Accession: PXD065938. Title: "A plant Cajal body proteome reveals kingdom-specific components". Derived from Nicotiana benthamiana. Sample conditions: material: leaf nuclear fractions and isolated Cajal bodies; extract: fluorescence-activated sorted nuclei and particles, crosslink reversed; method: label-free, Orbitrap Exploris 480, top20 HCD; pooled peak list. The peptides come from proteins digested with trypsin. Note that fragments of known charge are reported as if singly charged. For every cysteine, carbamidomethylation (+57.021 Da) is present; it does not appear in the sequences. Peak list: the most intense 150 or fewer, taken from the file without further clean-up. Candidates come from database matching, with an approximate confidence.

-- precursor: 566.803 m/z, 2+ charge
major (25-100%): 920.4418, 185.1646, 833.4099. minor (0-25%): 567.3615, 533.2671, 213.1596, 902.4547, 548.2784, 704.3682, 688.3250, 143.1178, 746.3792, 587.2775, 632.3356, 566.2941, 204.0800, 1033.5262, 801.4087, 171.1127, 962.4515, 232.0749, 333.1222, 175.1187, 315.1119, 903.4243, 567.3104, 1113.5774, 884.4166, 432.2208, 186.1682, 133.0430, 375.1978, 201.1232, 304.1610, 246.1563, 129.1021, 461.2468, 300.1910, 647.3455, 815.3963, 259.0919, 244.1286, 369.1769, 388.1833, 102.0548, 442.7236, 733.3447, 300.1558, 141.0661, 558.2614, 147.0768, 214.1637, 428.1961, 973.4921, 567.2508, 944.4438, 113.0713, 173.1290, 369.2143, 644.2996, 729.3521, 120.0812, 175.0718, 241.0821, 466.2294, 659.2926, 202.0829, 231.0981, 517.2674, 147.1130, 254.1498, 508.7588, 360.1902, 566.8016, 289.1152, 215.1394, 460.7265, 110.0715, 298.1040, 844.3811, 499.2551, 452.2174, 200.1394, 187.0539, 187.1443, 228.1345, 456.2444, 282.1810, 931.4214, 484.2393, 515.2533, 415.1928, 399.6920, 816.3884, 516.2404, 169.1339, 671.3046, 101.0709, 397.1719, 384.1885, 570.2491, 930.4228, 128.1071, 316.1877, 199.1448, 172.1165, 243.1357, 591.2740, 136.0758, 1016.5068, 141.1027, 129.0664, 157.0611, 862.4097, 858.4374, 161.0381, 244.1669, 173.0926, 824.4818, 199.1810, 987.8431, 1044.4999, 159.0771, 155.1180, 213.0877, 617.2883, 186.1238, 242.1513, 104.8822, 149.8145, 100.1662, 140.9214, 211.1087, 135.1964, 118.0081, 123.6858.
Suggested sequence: VLSSNVTQER (0.99)
PTMs: none
Backbone bonds with an ion: 9 of 9
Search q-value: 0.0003
Observed mass: 1131.591 Da
Order not fixed by the main ion series: none
Peak annotations: y1 = 175.1187; y2 = 304.1610; y3 = 432.2208; y4 = 533.2671; y5 = 632.3356; y6 = 746.3792; y7 = 833.4099; y8 = 920.4418; y8^2 = 460.7265; y9 = 1033.5262; y9^2 = 517.2674; b2 = 213.1596; b3 = 300.1910; y3-NH3 = 415.1928; y4-H2O = 515.2533; y4-NH3 = 516.2404; y6-NH3 = 729.3521; y7-H2O = 815.3963; y7-NH3 = 816.3884; y8-NH3 = 903.4243; y9-NH3 = 1016.5068; y9-NH3^2 = 508.7588; b3-H2O = 282.1810; b4-H2O = 369.2143; b5-NH3 = 484.2393; a2 = 185.1646; precursor^2 = 566.8016; SS-CO internal = 147.0768; SS-H2O internal = 157.0611; LS-CO internal = 173.1290; SS internal = 175.0718; LS internal = 201.1232; SN internal = 202.0829; SSN internal = 289.1152; SSNV internal = 388.1833; imm Q = 101.0709; imm E = 102.0548; a2 isotope = 186.1682; b2 isotope = 214.1637